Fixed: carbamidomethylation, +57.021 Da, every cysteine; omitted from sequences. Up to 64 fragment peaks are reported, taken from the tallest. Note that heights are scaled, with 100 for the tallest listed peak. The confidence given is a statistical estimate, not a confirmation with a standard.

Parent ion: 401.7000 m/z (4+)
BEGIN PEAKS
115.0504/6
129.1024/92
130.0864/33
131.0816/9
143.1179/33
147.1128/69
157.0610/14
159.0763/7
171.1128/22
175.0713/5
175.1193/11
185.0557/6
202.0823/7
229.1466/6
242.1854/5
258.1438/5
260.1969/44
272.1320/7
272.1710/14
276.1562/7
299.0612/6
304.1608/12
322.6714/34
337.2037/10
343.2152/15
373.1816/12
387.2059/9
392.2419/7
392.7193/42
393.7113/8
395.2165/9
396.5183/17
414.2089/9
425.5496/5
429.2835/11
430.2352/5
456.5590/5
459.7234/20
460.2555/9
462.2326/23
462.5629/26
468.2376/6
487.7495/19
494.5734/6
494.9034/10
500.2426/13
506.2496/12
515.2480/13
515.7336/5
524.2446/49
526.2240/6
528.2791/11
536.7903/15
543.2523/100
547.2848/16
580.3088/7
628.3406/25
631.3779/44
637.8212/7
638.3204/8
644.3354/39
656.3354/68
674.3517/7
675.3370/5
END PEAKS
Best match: SNQN(deam)GKDSKPSSTPR, 0.95
Mods: deamidation on N4; Error: +6.9 ppm; Bond coverage: 11 of 14; Protein match: Nucleophosmin (NPM1, P06748); Protein's organism: Homo sapiens; Order taken from the database: G5-K6, S8-K9, S12-T13
Matched peaks: 175.1193 is y1, 185.0557 is b2-17, 202.0823 is b2, 272.1710 is y2, 322.6714 is y6^2, 387.2059 is y11^3, 425.5496 is y12^3, 430.2352 is y8^2, 460.2555 is y4, 468.2376 is y13^3, 487.7495 is y9^2, 506.2496 is y14^3, 547.2848 is y5, 580.3088 is y11^2, 637.8212 is y12^2, 638.3204 is y12^2+i, 644.3354 is y6

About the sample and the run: The analysed material came from Homo sapiens. Sample details: material: glioblastoma cell line cells. Fragmentation used: HCD.